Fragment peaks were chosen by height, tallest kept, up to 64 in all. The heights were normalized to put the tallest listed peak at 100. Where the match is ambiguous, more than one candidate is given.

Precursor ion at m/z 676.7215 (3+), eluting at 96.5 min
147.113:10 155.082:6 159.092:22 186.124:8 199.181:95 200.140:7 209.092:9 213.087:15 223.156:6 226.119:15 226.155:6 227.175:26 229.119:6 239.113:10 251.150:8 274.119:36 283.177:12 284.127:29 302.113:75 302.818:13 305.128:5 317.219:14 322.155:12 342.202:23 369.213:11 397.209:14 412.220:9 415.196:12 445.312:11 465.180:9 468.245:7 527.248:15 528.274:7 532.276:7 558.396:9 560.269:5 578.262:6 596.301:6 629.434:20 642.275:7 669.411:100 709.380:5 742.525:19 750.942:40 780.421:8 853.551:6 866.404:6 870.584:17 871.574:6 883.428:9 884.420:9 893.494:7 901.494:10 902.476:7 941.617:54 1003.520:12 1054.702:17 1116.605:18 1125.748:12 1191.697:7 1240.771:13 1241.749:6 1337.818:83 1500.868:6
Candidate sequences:
#1 IIDWYPDAIAQLALKGLK (0.99)
Modifications: none
Chemical formula: C97H154N22O25
Backbone bonds with an ion: 15 of 17
Precursor neutral mass: 2027.143 Da
Order not fixed by the main ion series: G16-L17
Peak assignments:
* 147.113 = y1
* 317.219 = y3
* 445.312 = y4
* 558.396 = y5
* 629.434 = y6
* 742.525 = y7
* 870.584 = y8
* 941.617 = y9
* 1054.702 = y10
* 1125.748 = y11
* 1240.771 = y12
* 1337.818 = y13
* 669.411 = y13++
* 1500.868 = y14
* 750.942 = y14++
* 901.494 = y16++
* 227.175 = b2
* 342.202 = b3
* 528.274 = b4
* 853.551 = y8-NH3
* 199.181 = a2
* 186.124 = int. KG
* 213.087 = int. PD
* 229.119 = int. ID
* 274.119 = int. DW-CO
* 302.113 = int. DW
* 397.209 = int. PDAI
* 415.196 = int. IDW
* 465.180 = int. DWY
* 468.245 = int. PDAIA
* 578.262 = int. IDWY
* 596.301 = int. PDAIAQ
* 159.092 = immonium W

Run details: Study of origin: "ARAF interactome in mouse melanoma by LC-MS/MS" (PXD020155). Sampled organism(s): Mus musculus. The sample: strain: NRAS-mutated mouse melanoma cells; material: cultured melanoma cells; medium: HAM F-12 with 10% fetal bovine serum; extract: anti-ARAF immunoprecipitation, on-bead tryptic digest. Proteolysis was carried out with trypsin. These are HCD spectra acquired on Q Exactive HF-X.